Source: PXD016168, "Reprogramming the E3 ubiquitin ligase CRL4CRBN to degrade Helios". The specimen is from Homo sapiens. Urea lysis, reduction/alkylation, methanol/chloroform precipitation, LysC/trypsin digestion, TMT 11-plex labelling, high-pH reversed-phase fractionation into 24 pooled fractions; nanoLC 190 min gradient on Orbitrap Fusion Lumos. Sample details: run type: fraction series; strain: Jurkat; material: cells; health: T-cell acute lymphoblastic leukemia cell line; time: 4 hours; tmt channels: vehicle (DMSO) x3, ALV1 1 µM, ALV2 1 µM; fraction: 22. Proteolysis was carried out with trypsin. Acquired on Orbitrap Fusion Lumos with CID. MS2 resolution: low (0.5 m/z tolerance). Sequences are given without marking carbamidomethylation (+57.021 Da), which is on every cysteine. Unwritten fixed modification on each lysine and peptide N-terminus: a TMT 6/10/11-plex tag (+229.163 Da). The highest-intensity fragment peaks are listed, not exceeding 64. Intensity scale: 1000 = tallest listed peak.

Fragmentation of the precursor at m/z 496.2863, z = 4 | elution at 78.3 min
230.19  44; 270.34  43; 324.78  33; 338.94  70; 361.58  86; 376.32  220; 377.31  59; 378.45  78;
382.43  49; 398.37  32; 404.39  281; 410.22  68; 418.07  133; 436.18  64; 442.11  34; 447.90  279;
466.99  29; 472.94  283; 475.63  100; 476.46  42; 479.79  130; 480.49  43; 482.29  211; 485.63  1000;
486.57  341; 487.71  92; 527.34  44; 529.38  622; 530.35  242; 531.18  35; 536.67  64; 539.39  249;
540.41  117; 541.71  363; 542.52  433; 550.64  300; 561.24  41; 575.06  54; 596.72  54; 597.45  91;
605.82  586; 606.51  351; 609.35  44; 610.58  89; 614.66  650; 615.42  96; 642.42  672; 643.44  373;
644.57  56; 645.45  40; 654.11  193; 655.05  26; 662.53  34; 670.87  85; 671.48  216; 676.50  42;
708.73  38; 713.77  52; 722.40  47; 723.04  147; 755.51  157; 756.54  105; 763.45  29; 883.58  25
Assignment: ALDILQQHASHYK
Estimated confidence: 0.99
Formula: C84[13C]8H146N22[15N]2O24; Matched intensity: 55%; Cleavages seen: 9 of 12; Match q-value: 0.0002; Residues whose order the peaks leave open: A1-D3, Q7-H8
Explained peaks: y1 = 376.32, y2 = 539.39, y3 = 676.50, y4 = 763.45, y5++ = 418.07, y7++ = 550.64, y8++ = 614.66, y9++ = 670.87, y9+++ = 447.90, y10+++ = 485.63, b3 = 529.38, b4 = 642.42, b5 = 755.51, b6 = 883.58, b8++ = 575.06, b9++ = 610.58, b10++ = 654.11, b11++ = 722.40, b11+++ = 482.29, y1 M+1 = 377.31, b3 M+1 = 530.35, y2 M+1 = 540.41, b4 M+1 = 643.44